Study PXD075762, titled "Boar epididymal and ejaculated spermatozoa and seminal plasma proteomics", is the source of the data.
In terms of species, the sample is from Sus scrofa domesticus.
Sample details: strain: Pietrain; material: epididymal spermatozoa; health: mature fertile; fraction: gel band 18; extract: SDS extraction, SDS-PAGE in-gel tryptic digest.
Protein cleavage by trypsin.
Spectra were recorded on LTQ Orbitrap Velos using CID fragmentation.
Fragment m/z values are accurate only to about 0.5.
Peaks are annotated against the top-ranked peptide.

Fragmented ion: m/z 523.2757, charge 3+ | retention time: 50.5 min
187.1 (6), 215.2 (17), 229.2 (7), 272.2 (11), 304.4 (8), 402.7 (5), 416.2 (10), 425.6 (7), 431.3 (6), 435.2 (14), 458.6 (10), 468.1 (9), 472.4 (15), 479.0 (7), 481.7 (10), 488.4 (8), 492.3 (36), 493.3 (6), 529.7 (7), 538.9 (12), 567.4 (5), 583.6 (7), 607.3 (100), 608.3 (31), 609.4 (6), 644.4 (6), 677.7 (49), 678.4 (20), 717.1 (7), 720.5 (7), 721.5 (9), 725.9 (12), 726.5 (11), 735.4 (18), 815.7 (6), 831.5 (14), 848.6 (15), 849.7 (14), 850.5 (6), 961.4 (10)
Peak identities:
272.2  y2 +PR
435.2  y3 +Y
492.3  y4 +G
607.3  y5 +D
304.4  y5++
720.5  y6 +I
583.6  y10++
677.7  y12++ +TS
215.2  b2 +VD
735.4  b7
848.6  b8 +L
538.9  b10++ +ID
567.4  b11++ +G
725.9  y13-H2O++
831.5  b8-NH3
472.4  b9-H2O++
529.7  b10-H2O++
187.1  a2
416.2  b8-NH3++ or b8-H2O++
481.7  b9++ or y8-H2O++
493.3  y4 isotope
608.3  y5 isotope
First choice: VDTSKGFLIDGYPR (prob. 99%)
Theoretical neutral mass: 1566.8042 Da | Error: +0.7 ppm | Cleavages seen: 8 of 13 | Measured neutral mass: 1566.805 Da